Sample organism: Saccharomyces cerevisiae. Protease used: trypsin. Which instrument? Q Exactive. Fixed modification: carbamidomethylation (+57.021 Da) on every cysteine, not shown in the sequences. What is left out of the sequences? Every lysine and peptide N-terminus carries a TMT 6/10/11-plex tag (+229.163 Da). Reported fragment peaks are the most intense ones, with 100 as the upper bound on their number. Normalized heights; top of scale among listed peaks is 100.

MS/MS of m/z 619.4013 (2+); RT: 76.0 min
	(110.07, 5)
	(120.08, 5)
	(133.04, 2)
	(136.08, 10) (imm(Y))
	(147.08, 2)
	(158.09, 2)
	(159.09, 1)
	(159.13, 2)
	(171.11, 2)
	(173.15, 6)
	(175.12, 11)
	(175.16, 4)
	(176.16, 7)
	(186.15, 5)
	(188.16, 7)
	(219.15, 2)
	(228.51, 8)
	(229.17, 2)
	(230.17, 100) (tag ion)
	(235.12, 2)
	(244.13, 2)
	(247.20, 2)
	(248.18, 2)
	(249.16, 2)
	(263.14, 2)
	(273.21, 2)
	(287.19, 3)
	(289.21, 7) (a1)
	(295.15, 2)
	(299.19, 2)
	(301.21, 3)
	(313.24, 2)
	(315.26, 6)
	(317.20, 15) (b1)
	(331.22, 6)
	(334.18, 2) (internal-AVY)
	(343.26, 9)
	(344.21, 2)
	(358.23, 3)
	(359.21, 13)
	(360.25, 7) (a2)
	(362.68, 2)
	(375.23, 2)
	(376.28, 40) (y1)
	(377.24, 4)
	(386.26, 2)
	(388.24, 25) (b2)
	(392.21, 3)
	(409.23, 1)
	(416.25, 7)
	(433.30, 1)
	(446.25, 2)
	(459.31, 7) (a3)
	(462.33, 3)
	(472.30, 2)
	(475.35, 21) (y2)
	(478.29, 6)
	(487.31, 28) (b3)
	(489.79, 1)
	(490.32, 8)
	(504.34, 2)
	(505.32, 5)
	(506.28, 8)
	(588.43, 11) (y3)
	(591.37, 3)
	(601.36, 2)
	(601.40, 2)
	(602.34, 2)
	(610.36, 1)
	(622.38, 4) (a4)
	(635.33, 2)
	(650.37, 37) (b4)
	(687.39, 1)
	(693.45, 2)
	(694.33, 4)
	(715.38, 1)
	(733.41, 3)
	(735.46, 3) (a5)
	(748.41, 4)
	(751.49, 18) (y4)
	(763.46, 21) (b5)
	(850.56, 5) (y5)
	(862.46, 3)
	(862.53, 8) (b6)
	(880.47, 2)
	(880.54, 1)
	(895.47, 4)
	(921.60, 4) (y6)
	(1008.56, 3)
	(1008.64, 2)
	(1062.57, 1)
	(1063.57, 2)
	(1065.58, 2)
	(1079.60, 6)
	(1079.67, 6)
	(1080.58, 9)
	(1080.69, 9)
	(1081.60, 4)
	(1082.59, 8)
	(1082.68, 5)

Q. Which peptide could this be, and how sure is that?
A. SAVYIVK (0.99)